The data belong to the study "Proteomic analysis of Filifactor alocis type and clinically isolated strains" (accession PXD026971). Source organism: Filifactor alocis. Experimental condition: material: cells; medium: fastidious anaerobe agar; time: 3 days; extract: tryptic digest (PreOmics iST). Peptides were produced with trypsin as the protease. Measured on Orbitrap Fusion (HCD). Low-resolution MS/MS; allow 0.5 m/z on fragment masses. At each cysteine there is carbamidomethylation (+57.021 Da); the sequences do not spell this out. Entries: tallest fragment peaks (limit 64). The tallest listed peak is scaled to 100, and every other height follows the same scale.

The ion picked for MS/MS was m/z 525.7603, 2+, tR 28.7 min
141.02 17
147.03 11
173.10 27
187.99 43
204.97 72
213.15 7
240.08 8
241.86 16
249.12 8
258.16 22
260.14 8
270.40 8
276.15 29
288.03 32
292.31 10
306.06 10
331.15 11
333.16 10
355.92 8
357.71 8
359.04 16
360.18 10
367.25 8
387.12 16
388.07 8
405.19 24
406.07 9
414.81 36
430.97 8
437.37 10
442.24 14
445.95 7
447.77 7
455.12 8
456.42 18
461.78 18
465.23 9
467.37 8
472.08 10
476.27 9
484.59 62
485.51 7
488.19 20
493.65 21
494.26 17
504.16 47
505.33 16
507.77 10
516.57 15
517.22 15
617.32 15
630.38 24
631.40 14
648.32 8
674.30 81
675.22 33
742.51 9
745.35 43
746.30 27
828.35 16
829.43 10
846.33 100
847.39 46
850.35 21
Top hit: GM(ox)TAGIVEEK - confident
Calculated monoisotopic mass: 1049.5063 Da
Precursor error: -0.3 ppm
Explained intensity: 52%
Residues whose order the peaks leave open: G1-M2
Peak identities:
- y_1, 147.03
- b_2, 204.97
- y_2, 276.15
- b_3-H2O, 288.03
- b_3, 306.06
- b_4-H2O, 359.04
- y_3-H2O, 387.12
- y_3, 405.19
- y_3 iso1, 406.07
- y_4, 504.16
- y_4 iso1, 505.33
- prec-H2O 2+, 516.57
- y_5, 617.32
- y_6, 674.30
- y_6 iso1, 675.22
- y_7, 745.35
- y_7 iso1, 746.30
- y_8-H2O, 828.35
- y_8-H2O iso1, 829.43
- y_8, 846.33
- y_8 iso1, 847.39